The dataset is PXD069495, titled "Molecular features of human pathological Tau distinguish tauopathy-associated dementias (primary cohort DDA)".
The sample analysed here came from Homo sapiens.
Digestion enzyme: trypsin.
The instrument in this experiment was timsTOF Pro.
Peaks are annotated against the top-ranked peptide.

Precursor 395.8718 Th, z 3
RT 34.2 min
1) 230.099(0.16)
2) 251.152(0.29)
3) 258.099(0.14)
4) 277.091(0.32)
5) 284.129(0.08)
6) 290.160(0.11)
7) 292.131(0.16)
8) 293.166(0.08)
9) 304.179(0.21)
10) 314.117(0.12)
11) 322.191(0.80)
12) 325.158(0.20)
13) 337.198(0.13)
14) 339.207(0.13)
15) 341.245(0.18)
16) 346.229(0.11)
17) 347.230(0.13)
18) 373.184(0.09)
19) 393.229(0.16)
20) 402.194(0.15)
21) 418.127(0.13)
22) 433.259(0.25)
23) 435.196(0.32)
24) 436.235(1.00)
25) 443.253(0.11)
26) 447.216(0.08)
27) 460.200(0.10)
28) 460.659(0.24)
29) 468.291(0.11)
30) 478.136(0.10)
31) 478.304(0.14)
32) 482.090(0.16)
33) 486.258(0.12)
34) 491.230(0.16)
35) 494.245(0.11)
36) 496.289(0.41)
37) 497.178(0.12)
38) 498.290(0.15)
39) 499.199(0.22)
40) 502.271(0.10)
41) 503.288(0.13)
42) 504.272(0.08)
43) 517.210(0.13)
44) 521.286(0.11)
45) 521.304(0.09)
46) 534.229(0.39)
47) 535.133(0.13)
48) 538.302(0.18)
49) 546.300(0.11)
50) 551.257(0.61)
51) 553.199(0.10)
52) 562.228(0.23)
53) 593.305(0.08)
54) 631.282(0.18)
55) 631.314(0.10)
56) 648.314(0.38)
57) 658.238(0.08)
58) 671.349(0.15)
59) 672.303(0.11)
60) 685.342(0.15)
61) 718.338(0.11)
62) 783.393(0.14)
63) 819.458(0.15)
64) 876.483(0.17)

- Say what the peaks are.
  m/z 251.152: b2
m/z 304.179: y2-H2O
m/z 322.191: y2
m/z 346.229: b3-H2O
m/z 433.259: b4-H2O
m/z 436.235: y3
m/z 534.229: y4-NH3
m/z 538.302: b5
m/z 551.257: y4
m/z 593.305: p++
m/z 631.282: y5-NH3
m/z 648.314: y5

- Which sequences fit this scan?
  LHLSSPDNFR
Estimated probability: 0.99
Next best: n/a